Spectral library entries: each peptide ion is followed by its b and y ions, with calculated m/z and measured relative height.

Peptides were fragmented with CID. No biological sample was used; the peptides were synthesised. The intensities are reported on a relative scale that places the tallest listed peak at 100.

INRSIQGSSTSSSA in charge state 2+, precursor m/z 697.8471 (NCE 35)
228.134  2 "b2"
264.119  5 "y3"
351.151  8 "y4"
384.235  11 "b3"
452.199  9 "y5"
471.267  8 "b4"
472.251  4 "b9(2+)"
522.775  5 "b10(2+)"
539.231  26 "y6"
566.291  23 "b11(2+)"
584.352  67 "b5"
609.807  21 "b12(2+)"
626.263  36 "y7"
641.305  13 "y13(2+)"
653.323  35 "b13(2+)"
683.284  58 "y8"
712.410  100 "b6"
769.432  21 "b7"
811.343  44 "y9"
856.464  59 "b8"
924.427  4 "y10"
943.496  30 "b9"
1011.459  11 "y11"
1044.543  40 "b10"
1131.575  24 "b11"
1167.560  7 "y12"
1218.607  7 "b12"

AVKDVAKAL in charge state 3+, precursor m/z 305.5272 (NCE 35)
132.102  2 "y1"
171.113  12 "b2"
201.639  8 "y4(2+)"
203.139  1 "y2"
207.621  4 "b4(2+)"
251.173  3 "y5(2+)"
257.155  5 "b5(2+)"
292.674  6 "b6(2+)"
299.208  7 "b3"
331.234  19 "y3"
356.721  2 "b7(2+)"
372.734  100 "y7(2+)"
392.240  6 "b8(2+)"
402.271  40 "y4"
414.235  14 "b4"
422.269  43 "y8(2+)"
501.340  2 "y5"
513.303  6 "b5"

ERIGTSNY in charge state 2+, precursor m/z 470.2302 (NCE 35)
182.081  85 "y1"
279.156  15 "b5(2+)"
286.151  50 "b2"
296.124  38 "y2"
379.693  29 "b7(2+)"
383.156  47 "y3"
399.235  21 "b3"
456.257  18 "b4"
484.204  6 "y4"
541.225  18 "y5"
557.304  32 "b5"
644.336  29 "b6"
654.309  85 "y6"
758.379  100 "b7"

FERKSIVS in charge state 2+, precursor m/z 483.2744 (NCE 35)
205.118  5 "y2"
277.118  4 "b2"
345.219  11 "y6(2+)"
381.219  9 "b6(2+)"
409.740  2 "y7(2+)"
430.753  100 "b7(2+)"
433.219  2 "b3"
561.314  4 "b4"
648.346  3 "b5"
689.430  2 "y6"
761.430  14 "b6"
860.499  1 "b7"

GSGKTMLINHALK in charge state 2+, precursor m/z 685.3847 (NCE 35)
260.197  9 "y2"
330.177  12 "b4"
331.234  12 "y3"
431.225  15 "b5"
468.293  18 "y4"
470.276  3 "y8(2+)"
520.271  15 "b10(2+)"
555.790  59 "b11(2+)"
562.265  24 "b6"
582.336  53 "y5"
584.847  29 "y10(2+)"
612.332  76 "b12(2+)"
613.358  35 "y11(2+)"
656.874  94 "y12(2+)"
675.349  50 "b7"
695.420  38 "y6"
788.433  29 "b8"
808.504  47 "y7"
902.476  15 "b9"
939.544  62 "y8"
1039.535  15 "b10"
1040.592  100 "y9"
1110.572  21 "b11"
1223.656  24 "b12"

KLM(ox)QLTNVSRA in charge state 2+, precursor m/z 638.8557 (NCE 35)
242.186  6 "b2"
246.156  5 "y2"
333.188  16 "y3"
389.222  10 "b3"
432.257  8 "y4"
444.749  2 "y8(2+)"
472.765  4 "b8(2+)"
516.281  8 "b9(2+)"
517.280  5 "b4"
518.266  10 "y9(2+)"
546.299  20 "y5"
574.808  16 "y10(2+)"
594.332  54 "b10(2+)"
630.364  100 "b5"
647.347  54 "y6"
731.412  4 "b6"
760.431  34 "y7"
845.455  5 "b7"
888.490  43 "y8"
944.523  11 "b8"
1031.555  10 "b9"
1035.525  37 "y9"
1148.609  34 "y10"

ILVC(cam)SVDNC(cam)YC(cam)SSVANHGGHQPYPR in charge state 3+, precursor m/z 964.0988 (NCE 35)
326.244  2 "b3"
486.274  2 "b4"
524.757  3 "y9(2+)"
532.288  8 "y4"
573.307  3 "b5"
581.779  4 "y10(2+)"
617.297  7 "y11(2+)"
660.346  4 "y5"
666.831  2 "y12(2+)"
672.375  5 "b6"
710.347  5 "y13(2+)"
753.863  10 "y14(2+)"
787.402  8 "b7"
797.405  2 "y6"
833.879  9 "y15(2+)"
854.427  3 "y7"
901.445  3 "b8"
911.448  9 "y8"
915.410  16 "y16(2+)"
990.424  1 "b17(2+)"
995.426  22 "y17(2+)"
1048.507  2 "y9"
1052.447  53 "y18(2+)"
1061.475  2 "b9"
1109.961  100 "y19(2+)"
1115.975  4 "b20(2+)"
1159.495  37 "y20(2+)"
1162.550  2 "y10"
1180.004  7 "b21(2+)"
1203.011  82 "y21(2+)"
1224.539  2 "b10"
1228.531  5 "b22(2+)"
1233.587  2 "y11"
1283.026  92 "y22(2+)"
1310.062  2 "b23(2+)"
1332.656  56 "y12"

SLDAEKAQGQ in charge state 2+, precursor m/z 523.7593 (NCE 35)
201.123  24 "b2"
204.098  21 "y2"
316.150  25 "b3"
332.156  6 "y3"
387.187  11 "b4"
403.194  10 "y4"
422.214  3 "b8(2+)"
423.701  16 "y8(2+)"
450.725  16 "b9(2+)"
480.243  6 "y9(2+)"
516.230  12 "b5"
531.289  27 "y5"
644.325  9 "b6"
660.331  31 "y6"
715.362  15 "b7"
731.368  30 "y7"
843.421  67 "b8"
846.395  100 "y8"
900.442  25 "b9"

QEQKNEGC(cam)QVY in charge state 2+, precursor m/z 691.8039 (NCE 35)
258.108  4 "b2"
281.150  8 "y2"
386.167  6 "b3"
409.208  6 "y3"
487.703  8 "b8(2+)"
514.262  2 "b4"
551.733  31 "b9(2+)"
563.253  4 "y9(2+)"
569.239  4 "y4"
601.267  100 "b10(2+)"
626.260  6 "y5"
627.775  2 "y10(2+)"
628.305  4 "b5"
755.303  4 "y6"
757.348  10 "b6"
814.369  2 "b7"
869.346  6 "y7"
974.400  8 "b8"
997.441  8 "y8"
1102.458  8 "b9"
1125.499  8 "y9"

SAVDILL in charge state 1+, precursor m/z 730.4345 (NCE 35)
373.172  8 "b4"
473.297  2 "y4"
486.256  49 "b5"
572.365  3 "y5"
599.340  100 "b6"